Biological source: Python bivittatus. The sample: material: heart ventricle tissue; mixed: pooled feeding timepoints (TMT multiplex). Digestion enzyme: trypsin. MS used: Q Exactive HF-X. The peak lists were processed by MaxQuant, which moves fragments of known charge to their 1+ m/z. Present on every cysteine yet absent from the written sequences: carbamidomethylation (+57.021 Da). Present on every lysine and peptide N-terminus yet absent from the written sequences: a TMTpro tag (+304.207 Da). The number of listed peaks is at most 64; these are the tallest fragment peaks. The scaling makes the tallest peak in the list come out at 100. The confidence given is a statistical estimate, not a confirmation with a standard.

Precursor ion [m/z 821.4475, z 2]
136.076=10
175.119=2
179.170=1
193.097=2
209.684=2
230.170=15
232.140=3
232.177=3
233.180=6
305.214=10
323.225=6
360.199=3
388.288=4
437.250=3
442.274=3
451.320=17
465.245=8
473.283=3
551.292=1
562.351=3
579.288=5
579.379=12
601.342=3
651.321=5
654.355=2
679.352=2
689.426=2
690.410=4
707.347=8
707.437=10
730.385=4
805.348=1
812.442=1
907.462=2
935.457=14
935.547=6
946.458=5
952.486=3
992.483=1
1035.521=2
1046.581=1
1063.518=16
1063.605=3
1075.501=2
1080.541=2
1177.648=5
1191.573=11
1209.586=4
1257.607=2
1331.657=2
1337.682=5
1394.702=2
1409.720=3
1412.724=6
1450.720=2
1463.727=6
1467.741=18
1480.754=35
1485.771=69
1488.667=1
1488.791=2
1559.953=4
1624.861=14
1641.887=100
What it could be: {"CNQDLQQK": 0.99}
Modifications: only the fixed ones | Calculated monoisotopic mass: 1640.8801 Da | Precursor error: +0.2 ppm | Cleavages seen: 6 of 7 | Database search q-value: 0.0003 | From protein: carbonyl reductase (NADPH) (LOC103066276, A0A9F2N6T7) | Position in protein: 149-156 | Observed mass: 1640.880 Da
What each peak is:
136.076=10 <unassigned>
175.119=2 <unassigned>
179.170=1 <unassigned>
193.097=2 <unassigned>
209.684=2 <unassigned>
230.170=15 <unassigned>
232.140=3 <unassigned>
232.177=3 <unassigned>
233.180=6 <unassigned>
305.214=10 <cleaved tag>
323.225=6 <unassigned>
360.199=3 <unassigned>
388.288=4 <unassigned>
437.250=3 <a1>
442.274=3 <unassigned>
451.320=17 <y1>
465.245=8 <b1>
473.283=3 <unassigned>
551.292=1 <a2>
562.351=3 <y2-NH3>
579.288=5 <b2>
579.379=12 <y2>
601.342=3 <unassigned>
651.321=5 <unassigned>
654.355=2 <unassigned>
679.352=2 <a3>
689.426=2 <y3-H2O>
690.410=4 <y3-NH3>
707.347=8 <b3>
707.437=10 <y3>
730.385=4 <unassigned>
805.348=1 <b4-NH3>
812.442=1 <precursor-H2O^2>
907.462=2 <a5>
935.457=14 <b5>
935.547=6 <y5>
946.458=5 <unassigned>
952.486=3 <unassigned>
992.483=1 <unassigned>
1035.521=2 <a6>
1046.581=1 <y6-NH3>
1063.518=16 <b6>
1063.605=3 <y6>
1075.501=2 <unassigned>
1080.541=2 <unassigned>
1177.648=5 <y7>
1191.573=11 <b7>
1209.586=4 <unassigned>
1257.607=2 <unassigned>
1331.657=2 <unassigned>
1337.682=5 <unassigned>
1394.702=2 <unassigned>
1409.720=3 <unassigned>
1412.724=6 <unassigned>
1450.720=2 <unassigned>
1463.727=6 <unassigned>
1467.741=18 <unassigned>
1480.754=35 <unassigned>
1485.771=69 <unassigned>
1488.667=1 <unassigned>
1488.791=2 <unassigned>
1559.953=4 <unassigned>
1624.861=14 <unassigned>
1641.887=100 <precursor>